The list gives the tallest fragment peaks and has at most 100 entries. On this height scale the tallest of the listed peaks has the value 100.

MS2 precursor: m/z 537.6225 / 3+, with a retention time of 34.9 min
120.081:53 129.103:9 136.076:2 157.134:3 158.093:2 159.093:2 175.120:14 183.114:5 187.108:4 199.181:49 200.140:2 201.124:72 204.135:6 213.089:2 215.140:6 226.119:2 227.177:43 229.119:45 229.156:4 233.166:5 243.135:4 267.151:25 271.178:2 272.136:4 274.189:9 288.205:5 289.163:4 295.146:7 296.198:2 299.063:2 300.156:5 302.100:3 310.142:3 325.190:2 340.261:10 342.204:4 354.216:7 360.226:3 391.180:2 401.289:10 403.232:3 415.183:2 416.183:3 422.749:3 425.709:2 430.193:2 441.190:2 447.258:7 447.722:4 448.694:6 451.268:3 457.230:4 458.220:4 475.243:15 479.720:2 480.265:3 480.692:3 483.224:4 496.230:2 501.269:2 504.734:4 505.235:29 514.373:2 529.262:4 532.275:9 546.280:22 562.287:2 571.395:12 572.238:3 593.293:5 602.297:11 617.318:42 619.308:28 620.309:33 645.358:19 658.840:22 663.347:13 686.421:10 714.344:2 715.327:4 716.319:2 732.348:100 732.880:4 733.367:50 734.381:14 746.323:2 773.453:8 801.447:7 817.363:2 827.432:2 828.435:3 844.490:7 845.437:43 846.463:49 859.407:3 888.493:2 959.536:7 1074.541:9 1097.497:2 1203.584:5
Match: KPGAPPDFDDGLILR (very high, 99%)
Modified residues: none
Calculated monoisotopic mass: 1609.8464 Da
Mass error: -0.5 ppm
Precursor neutral mass: 1609.846 Da
Residues whose order the peaks leave open: K1-A4
Fragment matches: 120.08 immonium F, 158.09 y(1)-NH3, 175.12 y(1), 271.18 y(2)-NH3, 288.21 y(2), 354.22 b(4), 401.29 y(3), 451.27 b(5), 514.37 y(4), 532.28 y(9)(2+), 571.40 y(5), 663.35 b(7), 686.42 y(6), 732.88 y(14)-H2O(2+), 733.37 y(14)-NH3(2+), 801.45 y(7), 1097.50 b(11)

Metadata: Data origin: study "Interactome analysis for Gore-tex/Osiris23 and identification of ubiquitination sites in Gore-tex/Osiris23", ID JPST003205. Sample: Drosophila melanogaster. The study asks how the ER protein Gore-tex/Osiris23 (Gox) drives nanopore formation in Drosophila olfactory hair cuticle through ER-phagy and endocytosis. Affinity purification mass spectrometry of tagged Gox expressed in S2 cells was used to find interacting proteins, and a PTM analysis mapped Gox ubiquitination sites. Sample conditions: strain: Schneider 2 (S2) cells; material: cultured cells; medium: Sf-900II serum-free medium. The peptides come from proteins digested with trypsin.